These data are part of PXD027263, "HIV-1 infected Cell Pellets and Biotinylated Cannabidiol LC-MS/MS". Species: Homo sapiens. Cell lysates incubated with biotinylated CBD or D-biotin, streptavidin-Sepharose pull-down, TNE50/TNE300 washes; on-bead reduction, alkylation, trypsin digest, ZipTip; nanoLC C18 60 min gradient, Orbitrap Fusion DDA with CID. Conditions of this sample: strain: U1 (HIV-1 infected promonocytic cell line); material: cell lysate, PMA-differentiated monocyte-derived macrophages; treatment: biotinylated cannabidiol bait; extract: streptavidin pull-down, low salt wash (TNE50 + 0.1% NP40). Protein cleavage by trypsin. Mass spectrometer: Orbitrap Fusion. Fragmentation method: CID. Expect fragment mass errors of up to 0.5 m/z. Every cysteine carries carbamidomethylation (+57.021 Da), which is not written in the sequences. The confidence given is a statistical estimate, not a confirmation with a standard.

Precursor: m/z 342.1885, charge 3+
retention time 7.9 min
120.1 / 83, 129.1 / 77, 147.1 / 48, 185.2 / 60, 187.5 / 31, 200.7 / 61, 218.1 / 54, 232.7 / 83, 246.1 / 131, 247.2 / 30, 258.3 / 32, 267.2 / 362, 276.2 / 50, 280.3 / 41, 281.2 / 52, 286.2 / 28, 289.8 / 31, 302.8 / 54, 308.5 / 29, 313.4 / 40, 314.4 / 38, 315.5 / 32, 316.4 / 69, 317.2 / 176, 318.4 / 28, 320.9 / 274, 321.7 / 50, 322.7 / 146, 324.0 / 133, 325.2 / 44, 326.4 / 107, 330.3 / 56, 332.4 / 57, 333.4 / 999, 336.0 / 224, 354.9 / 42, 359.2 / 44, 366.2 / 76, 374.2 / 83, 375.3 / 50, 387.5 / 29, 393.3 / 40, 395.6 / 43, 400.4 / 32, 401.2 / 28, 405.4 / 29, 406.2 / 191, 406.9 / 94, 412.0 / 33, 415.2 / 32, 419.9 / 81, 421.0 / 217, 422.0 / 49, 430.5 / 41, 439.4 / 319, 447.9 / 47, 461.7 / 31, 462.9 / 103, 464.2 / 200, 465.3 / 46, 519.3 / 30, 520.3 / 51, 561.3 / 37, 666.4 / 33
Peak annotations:
* 120.1 = imm F
* 147.1 = y_1
* 218.1 = y_2
* 232.7 = y_4++
* 276.2 = b_2
* 317.2 = y_3
* 439.4 = y_8++
* 464.2 = y_4
* 465.3 = y_4 M+1
* 561.3 = b_5
Proposed peptide: FKEGVM(ox)VAK (99%)
Mods: oxidation on M6
Formula: C46H77N11O13S
Monoisotopic mass: 1023.5423 Da
Explained intensity: 18%
Bonds covered: 6 of 8
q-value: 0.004
Neutral mass: 1023.544 Da